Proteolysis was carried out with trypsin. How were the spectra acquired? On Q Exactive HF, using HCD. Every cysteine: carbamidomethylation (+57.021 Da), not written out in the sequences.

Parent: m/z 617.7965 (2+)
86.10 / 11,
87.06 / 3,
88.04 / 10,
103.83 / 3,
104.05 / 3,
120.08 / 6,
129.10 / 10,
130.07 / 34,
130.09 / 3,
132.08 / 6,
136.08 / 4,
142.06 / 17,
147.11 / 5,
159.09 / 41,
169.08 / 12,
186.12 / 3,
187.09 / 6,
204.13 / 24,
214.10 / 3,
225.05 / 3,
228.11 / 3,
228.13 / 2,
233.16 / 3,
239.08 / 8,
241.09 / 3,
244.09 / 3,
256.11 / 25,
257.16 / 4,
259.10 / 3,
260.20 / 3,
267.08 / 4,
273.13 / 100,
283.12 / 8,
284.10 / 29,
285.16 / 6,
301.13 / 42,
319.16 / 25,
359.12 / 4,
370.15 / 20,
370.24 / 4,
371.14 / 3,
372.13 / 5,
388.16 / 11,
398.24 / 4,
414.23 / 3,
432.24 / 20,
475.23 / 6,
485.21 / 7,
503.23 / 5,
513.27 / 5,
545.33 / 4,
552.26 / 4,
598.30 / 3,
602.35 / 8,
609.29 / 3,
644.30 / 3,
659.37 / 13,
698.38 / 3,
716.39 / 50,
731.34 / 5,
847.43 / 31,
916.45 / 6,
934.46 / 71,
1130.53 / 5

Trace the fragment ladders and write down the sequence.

Neutral mass 1233.578 Da (precursor m/z 617.7965, 2+).

Beginning at water plus a proton (19.018), read the y ions from the C-terminus:
y1 147.11: +128.09 = K
y2 204.13: +57.02 = G
y3 319.16: +115.03 = D
y4 432.24: +113.08 = L/I
y5 545.33: +113.09 = L/I
y6 602.35: +57.02 = G
y7 659.37: +57.02 = G
y8 716.39: +57.02 = G
y9 847.43: +131.04 = M
y10 934.46: +87.03 = S
The gap from the last y ion to the whole peptide (MH+) is 300.13, which corresponds to a gap (could be H + Y, or N + W, in either order)

b ions read from the N-terminal end; the starting point is a proton (1.007):
b2 301.13: +300.12 = a gap (could be H + Y, or N + W, in either order)
b3 388.16: +87.03 = S

Reading, N- to C-terminus: <gap 300.12>SMGGGLLDGK (unresolved stretches are given as masses). I and L are not distinguished.

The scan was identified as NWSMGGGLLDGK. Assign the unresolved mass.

NW weighs 300.122, for the gap of 300.12.
Peptide mass: 1233.581 Da (calculated).

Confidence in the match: 99%
Assigned peaks: 86.10 is immonium L/I, 87.06 is a1, 88.04 is immonium D, 104.05 is immonium M, 129.10 is y1-H2O, 130.09 is y1-NH3, 147.11 is y1, 159.09 is immonium W, 186.12 is y2-H2O, 204.13 is y2, 228.13 is internal GGL, 273.13 is a2, 283.12 is b2-H2O, 284.10 is b2-NH3, 285.16 is internal GGGL, 301.13 is b2, 319.16 is y3, 370.15 is b3-H2O, 388.16 is b3, 414.23 is y4-H2O, 432.24 is y4, 545.33 is y5, 552.26 is y11-NH3^2, 602.35 is y6, 609.29 is p-NH3^2, 659.37 is y7, 698.38 is y8-H2O, 716.39 is y8, 847.43 is y9, 916.45 is y10-H2O, 934.46 is y10